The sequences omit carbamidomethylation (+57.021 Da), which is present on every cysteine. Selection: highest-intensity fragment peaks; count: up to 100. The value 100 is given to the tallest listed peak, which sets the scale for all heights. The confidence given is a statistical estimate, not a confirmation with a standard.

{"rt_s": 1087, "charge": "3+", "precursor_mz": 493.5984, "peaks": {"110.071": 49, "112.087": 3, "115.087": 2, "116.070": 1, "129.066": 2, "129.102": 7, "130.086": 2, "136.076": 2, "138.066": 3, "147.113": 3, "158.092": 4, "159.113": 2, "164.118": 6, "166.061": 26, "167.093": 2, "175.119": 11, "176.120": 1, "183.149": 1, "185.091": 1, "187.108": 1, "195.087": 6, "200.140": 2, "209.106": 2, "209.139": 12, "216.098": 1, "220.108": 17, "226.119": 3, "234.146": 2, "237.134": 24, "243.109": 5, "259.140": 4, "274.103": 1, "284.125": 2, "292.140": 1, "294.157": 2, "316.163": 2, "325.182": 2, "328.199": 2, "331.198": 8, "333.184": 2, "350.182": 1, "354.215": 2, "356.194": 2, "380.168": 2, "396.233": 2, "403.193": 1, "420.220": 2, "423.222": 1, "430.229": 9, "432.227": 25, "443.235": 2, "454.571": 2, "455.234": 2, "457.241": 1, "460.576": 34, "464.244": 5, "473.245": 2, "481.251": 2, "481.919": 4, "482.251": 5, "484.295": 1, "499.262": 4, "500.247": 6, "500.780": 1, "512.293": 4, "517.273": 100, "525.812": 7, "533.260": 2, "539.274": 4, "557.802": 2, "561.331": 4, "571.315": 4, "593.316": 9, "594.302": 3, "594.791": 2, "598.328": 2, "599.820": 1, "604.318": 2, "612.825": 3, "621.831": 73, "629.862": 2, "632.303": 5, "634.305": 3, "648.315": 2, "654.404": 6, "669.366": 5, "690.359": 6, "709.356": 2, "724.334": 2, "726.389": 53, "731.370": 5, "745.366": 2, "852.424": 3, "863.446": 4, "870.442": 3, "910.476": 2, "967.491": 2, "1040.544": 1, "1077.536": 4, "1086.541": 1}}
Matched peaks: 110.071 -> imm(H) | 112.087 -> imm(R-NH3) | 129.066 -> int. GA | 158.092 -> y1-NH3 | 167.093 -> int. HG-CO | 175.119 -> y1 | 185.091 -> int. PS | 195.087 -> int. HG | 209.139 -> a2 | 237.134 -> b2 | 243.109 -> int. GAN | 259.140 -> y5++ | 294.157 -> b3 | 316.163 -> y3-NH3 | 333.184 -> y3 | 356.194 -> int. GANI | 380.168 -> int. HGAN | 403.193 -> y4-NH3 | 420.220 -> y4 | 460.576 -> y13+++ | 473.245 -> b9-NH3++ | 499.262 -> y5-H2O | 500.247 -> y5-NH3 | 500.780 -> y9++ | 517.273 -> y5 | 557.802 -> y10++ | 593.316 -> y11++ | 612.825 -> y12-H2O++ | 621.831 -> y12++ | 632.303 -> y6 | 690.359 -> y13++ | 731.370 -> y7 | 870.442 -> y8-NH3
Sequence: VHGANIRVDPSGTR
Certainty: very strong
Elemental formula: C61H103N23O20
Theoretical neutral mass: 1477.7750 Da
Mass error: -1.1 ppm
Intensity explained: 57%
Neutral mass: 1477.773 Da
Stretches of unproven order: I6-R7, G12-T13

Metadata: Recorded for this sample: run type: standard. Fragment ions were generated by HCD. Sample: chemically synthesised peptides.